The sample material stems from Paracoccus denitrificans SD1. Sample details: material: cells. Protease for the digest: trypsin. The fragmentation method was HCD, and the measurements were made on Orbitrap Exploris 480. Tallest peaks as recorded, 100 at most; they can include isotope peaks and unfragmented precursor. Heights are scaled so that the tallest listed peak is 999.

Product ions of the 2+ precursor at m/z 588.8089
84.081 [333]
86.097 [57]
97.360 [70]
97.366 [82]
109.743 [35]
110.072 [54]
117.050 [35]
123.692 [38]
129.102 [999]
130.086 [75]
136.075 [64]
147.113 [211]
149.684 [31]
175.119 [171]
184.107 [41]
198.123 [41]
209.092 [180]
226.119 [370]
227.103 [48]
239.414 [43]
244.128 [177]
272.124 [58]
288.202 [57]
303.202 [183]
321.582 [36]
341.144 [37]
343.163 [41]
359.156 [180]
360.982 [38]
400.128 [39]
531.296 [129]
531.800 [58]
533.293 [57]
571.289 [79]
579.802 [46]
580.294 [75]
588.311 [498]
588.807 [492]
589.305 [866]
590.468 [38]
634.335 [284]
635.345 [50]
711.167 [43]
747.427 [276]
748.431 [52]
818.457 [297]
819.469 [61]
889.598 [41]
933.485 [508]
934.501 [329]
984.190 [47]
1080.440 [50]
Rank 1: DKDALTTEGVK
P(correct): 0.99
Modified residues: none; Elemental formula: C49H85N13O20; Calculated monoisotopic mass: 1175.6034 Da; Precursor error: -0.1 ppm; Intensity explained: 60%; Backbone bonds with an ion: 8 of 10; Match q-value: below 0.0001; From protein: Septum site-determining protein MinD (Pden_4712, A1BB79); Observed mass: 1175.603 Da; Order taken from the database: T7-E8, G9-V10
Ions assigned: y1 (147.113); y3 (303.202); y5 (533.293); y6 (634.335); y7 (747.427); y8 (818.457); y9 (933.485); y10^2 (531.296); b2 (244.128); b3 (359.156); y1-H2O (129.102); y1-NH3 (130.086); b2-H2O (226.119); b2-NH3 (227.103); b3-H2O (341.144); precursor-H2O^2 (579.802); precursor-NH3^2 (580.294); precursor^2 (588.807); Imm-K-NH3 (84.081); Imm-L/I (86.097); y10^2 M+1 (531.800); y7 M+1 (748.431)